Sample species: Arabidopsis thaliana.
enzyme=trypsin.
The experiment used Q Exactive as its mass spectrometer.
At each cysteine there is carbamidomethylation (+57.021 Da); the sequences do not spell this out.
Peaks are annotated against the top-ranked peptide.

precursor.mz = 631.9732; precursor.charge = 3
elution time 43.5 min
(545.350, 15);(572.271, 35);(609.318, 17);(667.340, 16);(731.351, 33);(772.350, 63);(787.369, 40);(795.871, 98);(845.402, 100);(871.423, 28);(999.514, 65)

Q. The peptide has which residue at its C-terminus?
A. K = lysine.

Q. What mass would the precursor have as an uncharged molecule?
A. 1892.898 Da. Working: subtract the proton mass 1.00728 from the m/z, then multiply by 3.

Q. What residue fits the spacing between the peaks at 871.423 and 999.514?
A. Gap of 128.091 observed, consistent with residue mass 128.095 for lysine (K).

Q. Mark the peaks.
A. 572.27 y4 | 609.32 y10²⁺ | 731.35 y12²⁺ | 772.35 y6 | 787.37 y13-NH3²⁺ | 795.87 y13²⁺ | 845.40 y14²⁺ | 871.42 y7 | 999.51 y8

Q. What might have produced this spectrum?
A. GFVEEDFAKVAEYFDK (prob. 0.99)

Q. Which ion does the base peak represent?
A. m/z: 845.402 | Ion: y14²⁺ | Description: the last 14 residues (VEEDFAKVAEYFDK), charge 2+

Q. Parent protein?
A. Serine hydroxymethyltransferase 1, mitochondrial (SHM1, Q9SZJ5), residues 440 to 455 (other genes whose proteins hold it: 2).

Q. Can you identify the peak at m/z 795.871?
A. m/z 795.871 corresponds to y13²⁺, i.e. the last 13 residues (EEDFAKVAEYFDK), charge 2+.